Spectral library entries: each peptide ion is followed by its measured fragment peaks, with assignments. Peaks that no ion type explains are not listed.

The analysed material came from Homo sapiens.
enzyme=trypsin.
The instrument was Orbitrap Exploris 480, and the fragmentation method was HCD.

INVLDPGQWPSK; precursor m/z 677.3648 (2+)
```
129.102, 7 = y_1-H2O
147.113, 9 = y_1
186.123, 10 = internal-NV-CO
211.107, 11 = b_2-NH3
214.118, 9 = internal-NV
228.134, 92 = b_2
283.139, 14 = internal-PGQ
327.202, 31 = b_3
331.197, 24 = y_3
400.208, 3 = y_7 2+
469.219, 14 = internal-PGQW
517.276, 15 = y_4
566.273, 2 = internal-PGQWP
628.313, 2 = y_5-NH3
653.307, 2 = internal-PGQWPS
702.355, 6 = y_6
782.387, 2 = y_7-NH3
799.409, 100 = y_7
896.433, 1 = y_8-H2O
914.435, 18 = y_8
1006.504, 40 = b_9-NH3
1027.521, 15 = y_9
1126.590, 7 = y_10
1240.631, 3 = y_11
```
Est. probability: 99%

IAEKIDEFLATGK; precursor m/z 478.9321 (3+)
```
120.081, 33 = immonium F
129.102, 100 = y_1-H2O
147.113, 22 = y_1
204.134, 21 = y_2
305.182, 10 = y_3
376.218, 9 = y_4
561.313, 5 = y_10 2+
765.413, 3 = y_7
799.418, 3 = b_7
880.440, 8 = y_8
993.523, 6 = y_9
1121.622, 1 = y_10
1122.616, 1 = y_10 isotope
```
Est. probability: 99%

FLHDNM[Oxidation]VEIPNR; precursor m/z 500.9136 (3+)
```
120.081, 32 = immonium F
175.119, 27 = y_1
193.611, 19 = y_3 2+
212.102, 10 = internal-PN
233.165, 13 = a_2
272.135, 9 = y_2-NH3
289.161, 8 = y_2
369.187, 21 = y_3-NH3
386.214, 100 = y_3
387.665, 18 = b_6 2+
499.298, 56 = y_4
514.171, 6 = internal-HDNM[Oxidation]
610.328, 16 = y_5-H2O
627.289, 25 = b_5
628.342, 55 = y_5
710.325, 8 = b_6-CH4SO
727.408, 9 = y_6
757.300, 4 = b_6-NH3
774.323, 36 = b_6
809.392, 2 = b_7-CH4SO
845.394, 4 = a_7
873.388, 10 = b_7
938.436, 3 = b_8-CH4SO
1002.437, 9 = b_8
```
Est. probability: 99%

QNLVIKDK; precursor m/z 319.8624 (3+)
```
129.102, 100 = y_1-H2O
130.086, 34 = y_1-NH3
147.113, 56 = y_1
225.098, 11 = b_2-H2O
244.129, 10 = y_2-H2O
252.163, 18 = y_4 2+
262.140, 37 = y_2
338.183, 16 = b_3-H2O
390.235, 34 = y_3
437.252, 8 = b_4-H2O
456.281, 3 = internal-VIKD
503.319, 31 = y_4
602.389, 10 = y_5
715.470, 2 = y_6
```
Est. probability: 99%

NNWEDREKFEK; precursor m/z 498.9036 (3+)
```
129.102, 100 = y_1-H2O
130.086, 48 = y_1-NH3
147.113, 59 = y_1
159.092, 55 = immonium W
212.066, 38 = b_2-NH3
229.093, 19 = b_2
258.144, 21 = y_2-H2O
276.155, 15 = y_2
476.248, 28 = y_7 2+
531.764, 33 = y_8-H2O 2+
540.769, 86 = y_8 2+
625.298, 20 = y_9-NH3 2+
633.809, 66 = y_9 2+
682.318, 22 = y_10-NH3 2+
690.832, 24 = y_10 2+
836.462, 4 = y_6
951.492, 5 = y_7
1062.522, 3 = y_8-H2O
1080.534, 10 = y_8
```
Est. probability: 99%